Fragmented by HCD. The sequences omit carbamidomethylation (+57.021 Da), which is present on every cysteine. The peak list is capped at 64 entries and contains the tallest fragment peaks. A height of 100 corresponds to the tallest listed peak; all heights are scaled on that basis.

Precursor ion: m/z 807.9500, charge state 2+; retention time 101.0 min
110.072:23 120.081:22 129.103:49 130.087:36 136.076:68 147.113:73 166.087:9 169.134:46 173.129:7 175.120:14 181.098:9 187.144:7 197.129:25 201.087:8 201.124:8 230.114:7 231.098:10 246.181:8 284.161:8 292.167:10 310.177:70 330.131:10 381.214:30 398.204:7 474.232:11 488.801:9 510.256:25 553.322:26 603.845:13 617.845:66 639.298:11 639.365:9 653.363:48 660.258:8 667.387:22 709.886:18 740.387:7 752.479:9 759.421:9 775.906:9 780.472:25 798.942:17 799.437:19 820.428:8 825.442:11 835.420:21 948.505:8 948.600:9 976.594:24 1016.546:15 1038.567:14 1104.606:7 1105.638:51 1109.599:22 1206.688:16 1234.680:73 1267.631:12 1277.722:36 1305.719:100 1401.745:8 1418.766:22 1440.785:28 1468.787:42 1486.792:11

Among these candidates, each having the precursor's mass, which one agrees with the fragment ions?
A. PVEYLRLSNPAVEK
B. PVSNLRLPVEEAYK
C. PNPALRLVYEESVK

Candidate B. Counting the matched b and y ions gives 6 for A, 25 for B and 4 for C.

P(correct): 0.99
Peak annotations: 1305.719 b12; 1234.680 b11; 147.113 y1; 310.177 y2; 136.076 imm. Y; 617.845 b11^2+; 1105.638 b10; 129.103 y1-H2O; 653.363 b12^2+; 169.134 a2; 1468.787 b13; 1277.722 a12; 130.087 y1-NH3; 381.214 y3; 1440.785 a13; 553.322 b10^2+; 510.256 y4; 780.472 b7; 197.129 b2; 976.594 b9; 1418.766 y12; 667.387 b6; 835.420 y7; 799.437 precursor-NH3^2+; 709.886 y12^2+; 798.942 precursor-H2O^2+; 1206.688 a11; 639.298 y5; 330.131 EEA internal; 292.167 y2-H2O; 948.600 a9; 759.421 y13^2+; 752.479 a7; 488.801 b9^2+; 284.161 b3; 1401.745 y12-NH3; 948.505 y8; 201.087 EA internal; 1104.606 y9; 398.204 b4